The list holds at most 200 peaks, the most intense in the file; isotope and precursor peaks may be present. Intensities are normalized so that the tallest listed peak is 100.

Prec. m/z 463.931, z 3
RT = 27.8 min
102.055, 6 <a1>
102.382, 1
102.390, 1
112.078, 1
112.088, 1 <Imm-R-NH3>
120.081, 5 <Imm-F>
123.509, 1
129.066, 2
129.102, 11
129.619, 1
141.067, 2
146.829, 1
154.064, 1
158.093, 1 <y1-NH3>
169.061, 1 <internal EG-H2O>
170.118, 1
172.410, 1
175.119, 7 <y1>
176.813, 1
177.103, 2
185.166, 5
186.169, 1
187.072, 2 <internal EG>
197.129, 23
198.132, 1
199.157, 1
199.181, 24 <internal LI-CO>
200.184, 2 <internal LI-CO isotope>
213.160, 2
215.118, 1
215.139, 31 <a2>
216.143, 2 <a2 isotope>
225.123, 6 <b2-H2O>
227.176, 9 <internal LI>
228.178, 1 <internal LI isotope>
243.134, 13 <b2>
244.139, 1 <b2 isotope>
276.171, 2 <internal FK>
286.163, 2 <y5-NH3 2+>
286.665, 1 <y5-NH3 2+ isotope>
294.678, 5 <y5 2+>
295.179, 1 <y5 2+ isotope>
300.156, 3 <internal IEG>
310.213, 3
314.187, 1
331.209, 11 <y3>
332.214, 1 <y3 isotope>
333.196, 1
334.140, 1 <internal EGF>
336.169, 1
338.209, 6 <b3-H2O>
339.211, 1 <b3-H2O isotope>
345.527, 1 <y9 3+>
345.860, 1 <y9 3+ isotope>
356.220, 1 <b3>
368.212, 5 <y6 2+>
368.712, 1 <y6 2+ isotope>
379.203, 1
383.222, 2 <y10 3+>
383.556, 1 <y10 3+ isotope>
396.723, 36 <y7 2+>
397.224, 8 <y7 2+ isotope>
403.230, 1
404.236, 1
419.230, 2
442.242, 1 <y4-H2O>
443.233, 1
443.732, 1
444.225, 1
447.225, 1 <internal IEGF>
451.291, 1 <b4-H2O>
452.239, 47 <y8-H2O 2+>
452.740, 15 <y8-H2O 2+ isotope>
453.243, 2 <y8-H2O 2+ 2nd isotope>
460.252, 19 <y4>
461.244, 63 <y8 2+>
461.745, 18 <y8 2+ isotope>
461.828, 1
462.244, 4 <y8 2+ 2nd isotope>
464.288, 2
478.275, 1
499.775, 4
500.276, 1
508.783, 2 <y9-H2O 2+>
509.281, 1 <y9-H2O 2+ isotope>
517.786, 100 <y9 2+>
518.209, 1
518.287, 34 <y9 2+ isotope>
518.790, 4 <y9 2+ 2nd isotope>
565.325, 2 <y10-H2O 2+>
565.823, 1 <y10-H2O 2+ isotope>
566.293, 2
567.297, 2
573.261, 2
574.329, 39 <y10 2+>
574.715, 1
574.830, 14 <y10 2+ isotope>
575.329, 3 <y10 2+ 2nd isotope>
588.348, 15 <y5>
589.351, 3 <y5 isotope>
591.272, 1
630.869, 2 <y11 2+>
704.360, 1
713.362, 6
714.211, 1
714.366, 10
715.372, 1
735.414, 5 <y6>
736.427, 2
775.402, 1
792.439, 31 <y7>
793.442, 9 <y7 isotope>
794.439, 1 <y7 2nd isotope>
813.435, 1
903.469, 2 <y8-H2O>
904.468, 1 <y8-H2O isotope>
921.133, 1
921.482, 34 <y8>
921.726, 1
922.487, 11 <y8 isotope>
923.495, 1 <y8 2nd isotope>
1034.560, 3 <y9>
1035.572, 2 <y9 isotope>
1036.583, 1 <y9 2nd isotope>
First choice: ELIIEGFKEGVR
ID confidence: high, 99%
Mods: none | Explained intensity: 86% | Backbone bonds with an ion: 10 of 11 | Taxon: Methanococcus maripaludis | Observed mass: 1388.771 Da | Order taken from the database: G10-V11

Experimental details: Species listed for the study: Nitratidesulfovibrio vulgaris str. Hildenborough and Methanococcus maripaludis S2. The sample: treatment: monoculture; material: whole cells; medium: CCMA medium, anaerobic, 37 °C; time: stationary phase. The digesting enzyme was trypsin. Instrument: Orbitrap Exploris 480 (fragmentation by HCD).